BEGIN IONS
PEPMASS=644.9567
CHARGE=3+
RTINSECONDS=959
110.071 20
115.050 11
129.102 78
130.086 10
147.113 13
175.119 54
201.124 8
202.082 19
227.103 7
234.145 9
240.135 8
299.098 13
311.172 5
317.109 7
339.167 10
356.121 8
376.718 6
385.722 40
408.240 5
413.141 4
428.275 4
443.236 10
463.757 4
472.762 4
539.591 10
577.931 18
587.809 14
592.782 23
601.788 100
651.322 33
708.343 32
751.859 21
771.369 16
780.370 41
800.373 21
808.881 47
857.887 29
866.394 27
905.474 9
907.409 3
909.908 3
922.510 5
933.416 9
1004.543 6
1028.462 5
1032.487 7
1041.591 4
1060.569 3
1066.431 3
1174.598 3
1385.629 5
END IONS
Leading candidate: GGSN(+0.98)GGSNVGMEDGERPRR
Certainty: confident, 99%
Alternative assignments: none in contention
Mods: deamidation on N4; Molecular formula: C73H121N29O31S; Monoisotopic mass: 1931.8504 Da; Bonds covered: 12 of 18; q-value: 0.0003; Order not shown by the fragments: G10-E12, G14-R16, P17-R18
Assignments:
- 175.119: y1
- 428.275: y3
- 385.722: y6(2+)
- 443.236: y7(2+)
- 601.788: y10(2+)
- 651.322: y11(2+)
- 708.343: y12(2+)
- 751.859: y13(2+)
- 780.370: y14(2+)
- 808.881: y15(2+)
- 866.394: y16(2+)
- 577.931: y16(3+)
- 909.908: y17(2+)
- 115.050: b2
- 202.082: b3
- 317.109: b4
- 376.718: y6-H2O(2+)
- 592.782: y10-H2O(2+)
- 771.369: y14-H2O(2+)
- 800.373: y15-NH3(2+)
- 857.887: y16-NH3(2+)
- 299.098: b4-H2O
- 356.121: b5-H2O
- 413.141: b6-H2O

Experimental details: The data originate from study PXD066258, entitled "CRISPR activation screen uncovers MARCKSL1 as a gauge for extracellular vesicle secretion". The sample analysed here came from Homo sapiens. The peptides come from proteins digested with trypsin. The peptide ions were fragmented by HCD.